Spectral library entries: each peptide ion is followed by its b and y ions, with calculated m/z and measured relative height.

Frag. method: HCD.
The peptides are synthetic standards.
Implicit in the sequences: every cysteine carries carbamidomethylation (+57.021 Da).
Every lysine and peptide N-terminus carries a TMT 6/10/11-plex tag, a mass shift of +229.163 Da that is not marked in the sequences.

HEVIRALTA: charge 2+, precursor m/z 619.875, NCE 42
191.103, 38 (y2); 354.716, 13 (b4++); 367.229, 46 (b1); 432.766, 45 (b5++); 468.285, 24 (b6++); 496.272, 77 (b2);
524.827, 13 (b7++); 531.325, 14 (y5); 575.351, 11 (b8++); 595.340, 100 (b3); 644.409, 10 (y6); 708.424, 38 (b4);
743.477, 46 (y7); 872.520, 53 (y8)

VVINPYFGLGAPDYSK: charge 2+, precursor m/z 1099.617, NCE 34
329.239, 71 (b1); 376.276, 18 (y1); 428.307, 99 (b2); 463.308, 17 (y2); 541.391, 70 (b3); 626.371, 55 (y3);
655.434, 100 (b4); 741.398, 2 (y4); 752.487, 7 (b5); 772.403, 4 (y12++); 838.451, 81 (y5); 909.488, 13 (y6);
915.550, 17 (b6); 966.509, 33 (y7); 1062.619, 14 (b7); 1079.593, 10 (y8); 1119.640, 10 (b8); 1136.615, 31 (y9);
1232.724, 9 (b9); 1283.683, 17 (y10); 1289.745, 8 (b10); 1360.783, 12 (b11); 1446.747, 5 (y11); 1543.799, 26 (y12);
1572.862, 3 (b13); 1657.842, 7 (y13); 1770.926, 3 (y14); 1869.995, 2 (y15)

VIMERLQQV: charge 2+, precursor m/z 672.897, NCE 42
118.086, 6 (y1); 246.145, 10 (y2); 329.239, 100 (b1); 429.757, 34 (b5++); 442.323, 90 (b2); 487.287, 1 (y4);
550.328, 10 (b7++); 573.363, 60 (b3); 614.358, 5 (b8++); 643.389, 24 (y5); 702.406, 38 (b4); 772.431, 12 (y6);
858.507, 2 (b5); 903.472, 14 (y7); 971.591, 4 (b6); 1016.556, 36 (y8)